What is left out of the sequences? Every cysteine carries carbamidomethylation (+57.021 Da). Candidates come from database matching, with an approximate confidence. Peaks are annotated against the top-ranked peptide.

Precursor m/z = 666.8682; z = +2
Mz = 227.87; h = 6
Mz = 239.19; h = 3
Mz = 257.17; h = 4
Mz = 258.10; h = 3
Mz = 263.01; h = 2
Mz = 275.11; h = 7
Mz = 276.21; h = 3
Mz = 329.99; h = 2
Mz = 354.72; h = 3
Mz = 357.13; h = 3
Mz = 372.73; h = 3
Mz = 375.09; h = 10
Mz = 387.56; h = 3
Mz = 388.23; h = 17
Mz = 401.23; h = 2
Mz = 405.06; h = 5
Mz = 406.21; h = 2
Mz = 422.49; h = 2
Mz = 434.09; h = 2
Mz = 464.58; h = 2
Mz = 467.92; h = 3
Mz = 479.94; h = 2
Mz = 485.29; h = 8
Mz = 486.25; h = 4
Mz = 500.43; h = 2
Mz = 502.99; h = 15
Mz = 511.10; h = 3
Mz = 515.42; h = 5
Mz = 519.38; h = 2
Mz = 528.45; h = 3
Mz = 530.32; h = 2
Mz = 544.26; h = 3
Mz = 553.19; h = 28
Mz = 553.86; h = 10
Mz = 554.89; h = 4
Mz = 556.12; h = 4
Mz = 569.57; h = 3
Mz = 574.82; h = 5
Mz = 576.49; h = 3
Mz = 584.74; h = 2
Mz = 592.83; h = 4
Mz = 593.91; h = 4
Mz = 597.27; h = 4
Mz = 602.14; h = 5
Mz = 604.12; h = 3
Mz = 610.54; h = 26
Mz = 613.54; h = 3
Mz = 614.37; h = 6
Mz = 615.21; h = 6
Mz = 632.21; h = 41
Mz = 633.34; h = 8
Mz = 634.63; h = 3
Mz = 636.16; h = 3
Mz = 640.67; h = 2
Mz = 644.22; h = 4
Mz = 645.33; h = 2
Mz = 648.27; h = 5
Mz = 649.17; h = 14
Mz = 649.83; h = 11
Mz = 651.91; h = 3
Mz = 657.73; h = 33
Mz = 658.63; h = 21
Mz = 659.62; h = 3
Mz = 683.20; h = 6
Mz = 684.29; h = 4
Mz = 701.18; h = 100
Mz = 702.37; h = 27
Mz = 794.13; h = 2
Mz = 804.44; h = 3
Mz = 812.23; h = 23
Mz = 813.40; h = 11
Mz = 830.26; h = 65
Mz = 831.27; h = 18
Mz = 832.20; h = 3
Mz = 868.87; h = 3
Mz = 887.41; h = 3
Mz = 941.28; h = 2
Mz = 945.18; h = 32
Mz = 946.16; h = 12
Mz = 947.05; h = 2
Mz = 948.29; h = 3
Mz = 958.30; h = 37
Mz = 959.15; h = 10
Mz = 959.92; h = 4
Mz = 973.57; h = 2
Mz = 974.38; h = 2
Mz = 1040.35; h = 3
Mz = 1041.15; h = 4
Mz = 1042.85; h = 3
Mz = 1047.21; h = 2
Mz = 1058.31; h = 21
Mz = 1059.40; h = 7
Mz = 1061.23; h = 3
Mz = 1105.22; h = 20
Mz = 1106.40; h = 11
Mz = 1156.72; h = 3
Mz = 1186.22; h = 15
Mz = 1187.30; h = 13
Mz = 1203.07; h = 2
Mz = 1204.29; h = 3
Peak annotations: y2 +QK = 275.11; y3 +I = 388.23; y6 +PTD = 701.18; y7 +E = 830.26; y8 +K = 958.30; y9 +F = 1105.22; y9++ = 553.19; y10++ +N = 610.54; b2 +LN = 227.87; b3 +F = 375.09; b5 +KE = 632.21; b8 +PTD = 945.18; b9 +I = 1058.31; b10 +Q = 1186.22; y6-H2O = 683.20; y8-NH3 = 941.28; b3-H2O = 357.13; b9-H2O = 1040.35; y4 or b4 = 502.99; b7-H2O or y7-H2O = 812.23; prec-H2O++ = 657.73; b5 iso1 = 633.34; y6 iso1 = 702.37; y7 iso1 = 831.27; b8 iso1 = 946.16; y8 iso1 = 959.15; b9 iso1 = 1059.40; y9 iso1 = 1106.40; b10 iso1 = 1187.30
Interpretation: LNFKEPTDIQK 99%
Modified residues: none | Chemical formula: C60H97N15O19 | Calculated mass: 1331.7085 Da | Bonds covered: 8 of 10 | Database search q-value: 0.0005 | From protein: DEAD-box ATP-dependent RNA helicase CshB (cshB, A0A2T5ILC8) | Species: Trichococcus patagoniensis

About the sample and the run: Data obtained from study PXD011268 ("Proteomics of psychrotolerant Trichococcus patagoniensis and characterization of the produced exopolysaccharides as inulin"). The biological source of the sample is Trichococcus patagoniensis. Sample conditions: strain: DSM 18806T; material: cells; treatment: growth at 0 °C; extract: French press lysate, in-gel tryptic digest; fraction: gel slice c. Digestion protease: trypsin. Setup: LTQ Orbitrap, CID. Expect fragment mass errors of up to 0.5 m/z.